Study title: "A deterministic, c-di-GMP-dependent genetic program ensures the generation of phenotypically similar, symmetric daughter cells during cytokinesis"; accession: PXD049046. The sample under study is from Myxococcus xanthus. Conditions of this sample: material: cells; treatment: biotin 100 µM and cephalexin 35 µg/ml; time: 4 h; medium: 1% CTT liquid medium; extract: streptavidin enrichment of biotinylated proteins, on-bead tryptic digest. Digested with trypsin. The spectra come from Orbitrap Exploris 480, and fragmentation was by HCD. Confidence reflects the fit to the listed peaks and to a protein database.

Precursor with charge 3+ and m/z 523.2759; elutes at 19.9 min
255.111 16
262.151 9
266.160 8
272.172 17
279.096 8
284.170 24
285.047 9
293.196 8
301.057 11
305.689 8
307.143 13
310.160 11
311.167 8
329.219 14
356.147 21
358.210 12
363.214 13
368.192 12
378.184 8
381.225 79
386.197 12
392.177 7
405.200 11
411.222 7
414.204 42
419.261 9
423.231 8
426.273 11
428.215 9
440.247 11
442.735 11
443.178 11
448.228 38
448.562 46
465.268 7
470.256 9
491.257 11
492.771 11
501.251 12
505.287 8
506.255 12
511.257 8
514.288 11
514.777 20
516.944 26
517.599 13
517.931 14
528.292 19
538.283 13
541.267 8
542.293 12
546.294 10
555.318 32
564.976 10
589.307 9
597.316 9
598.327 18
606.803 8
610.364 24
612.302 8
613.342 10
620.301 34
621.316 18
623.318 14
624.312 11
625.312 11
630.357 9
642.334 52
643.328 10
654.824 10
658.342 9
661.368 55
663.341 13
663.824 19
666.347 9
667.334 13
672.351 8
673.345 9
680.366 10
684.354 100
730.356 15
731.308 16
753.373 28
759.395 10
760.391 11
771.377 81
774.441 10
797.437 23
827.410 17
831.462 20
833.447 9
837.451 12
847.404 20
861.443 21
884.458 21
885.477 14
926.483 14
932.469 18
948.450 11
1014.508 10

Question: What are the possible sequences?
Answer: KLSPEEIENFPHK
Probability: 0.99

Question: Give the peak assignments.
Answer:
* 266.16 = y(2)-H2O+
* 284.17 = y(2)+
* 329.22 = b(3)+
* 356.15 = PEE internal
* 363.21 = y(3)-H2O+
* 381.23 = y(3)+
* 386.20 = y(6)++
* 426.27 = b(4)+
* 442.74 = y(7)++
* 443.18 = SPEE internal
* 511.26 = y(4)-NH3+
* 517.60 = precursor-NH3+++
* 517.93 = precursor-NH3+++ 13C
* 528.29 = y(4)+
* 538.28 = b(5)-NH3+
* 555.32 = b(5)+
* 620.30 = y(10)++
* 625.31 = y(5)-NH3+
* 642.33 = y(5)+
* 654.82 = y(11)-H2O++
* 663.82 = y(11)++
* 666.35 = b(6)-H2O+
* 667.33 = b(6)-NH3+
* 684.35 = b(6)+
* 753.37 = y(6)-H2O+
* 771.38 = y(6)+
* 797.44 = b(7)+
* 884.46 = y(7)+
* 926.48 = b(8)+

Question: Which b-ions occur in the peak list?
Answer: b3, b4, b5, b6, b7 and b8.

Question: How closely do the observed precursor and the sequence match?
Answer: The calculated m/z equals 523.2753; accordingly, the error equals +1.1 ppm.